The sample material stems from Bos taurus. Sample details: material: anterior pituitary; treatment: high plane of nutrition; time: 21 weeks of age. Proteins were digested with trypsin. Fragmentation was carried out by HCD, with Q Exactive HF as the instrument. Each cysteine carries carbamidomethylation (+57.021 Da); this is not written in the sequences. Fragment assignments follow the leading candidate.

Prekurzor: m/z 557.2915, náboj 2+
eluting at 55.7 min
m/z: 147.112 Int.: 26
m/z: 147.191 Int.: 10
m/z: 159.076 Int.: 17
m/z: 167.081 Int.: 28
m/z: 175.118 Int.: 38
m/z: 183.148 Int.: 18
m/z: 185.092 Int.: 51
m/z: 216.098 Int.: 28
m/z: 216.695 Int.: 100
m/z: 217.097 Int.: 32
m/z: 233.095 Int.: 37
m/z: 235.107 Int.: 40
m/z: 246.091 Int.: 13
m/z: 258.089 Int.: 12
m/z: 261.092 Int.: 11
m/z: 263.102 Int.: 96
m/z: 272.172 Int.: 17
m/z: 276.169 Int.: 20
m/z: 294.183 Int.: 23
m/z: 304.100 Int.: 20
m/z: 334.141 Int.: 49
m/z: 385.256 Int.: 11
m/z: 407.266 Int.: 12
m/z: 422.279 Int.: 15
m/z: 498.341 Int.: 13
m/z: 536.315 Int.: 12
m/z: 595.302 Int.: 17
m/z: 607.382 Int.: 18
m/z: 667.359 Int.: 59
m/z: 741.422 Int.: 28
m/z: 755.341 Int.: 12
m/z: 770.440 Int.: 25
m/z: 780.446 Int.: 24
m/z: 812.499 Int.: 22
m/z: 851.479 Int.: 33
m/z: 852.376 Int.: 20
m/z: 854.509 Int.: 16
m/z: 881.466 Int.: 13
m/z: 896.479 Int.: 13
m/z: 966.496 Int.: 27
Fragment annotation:
mz,ion
147.112,y_1
235.107,a_2
263.102,b_2
334.141,b_3
422.279,y_3
536.315,y_4
667.359,y_5
780.446,y_6
851.479,y_7
966.496,y_8
Proposed sequence: FDAIMNFKK
Est. probability: 0.98
Modifications: none
Calculated mass: 1112.5689 Da
Backbone bonds with an ion: 7 of 8
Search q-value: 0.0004
Protein match: Elongation factor 2 (EEF2, Q3SYU2)
Location: 301-309
Precursor neutral mass: 1112.568 Da
Termini: one end was not made by the enzyme